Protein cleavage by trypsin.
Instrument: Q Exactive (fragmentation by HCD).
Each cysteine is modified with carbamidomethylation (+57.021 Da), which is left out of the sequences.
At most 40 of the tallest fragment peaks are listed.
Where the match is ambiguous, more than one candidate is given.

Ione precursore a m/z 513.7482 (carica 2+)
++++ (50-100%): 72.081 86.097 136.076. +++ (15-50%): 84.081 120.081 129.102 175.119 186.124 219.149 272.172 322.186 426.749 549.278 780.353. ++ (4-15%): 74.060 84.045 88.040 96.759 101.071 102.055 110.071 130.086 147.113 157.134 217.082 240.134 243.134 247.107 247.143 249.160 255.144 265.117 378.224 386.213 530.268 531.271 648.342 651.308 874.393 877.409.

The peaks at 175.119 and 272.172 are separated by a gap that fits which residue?
A difference of 97.053 is observed; it matches proline (P), residue mass 97.053.

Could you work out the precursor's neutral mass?
1025.482 Da, found by subtracting 1.00728 from the m/z and multiplying the difference by 2.

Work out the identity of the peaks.
175.119 is y1, 272.172 is y2, 651.308 is y5, 780.353 is y6, 247.143 is b2, 255.144 is y2-NH3, 219.149 is a2, 72.081 is V immonium, 84.045 is E-H2O immonium, 102.055 is E immonium, 120.081 is F immonium, 136.076 is Y immonium

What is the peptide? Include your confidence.
FVEEYSPR (prob. 99%)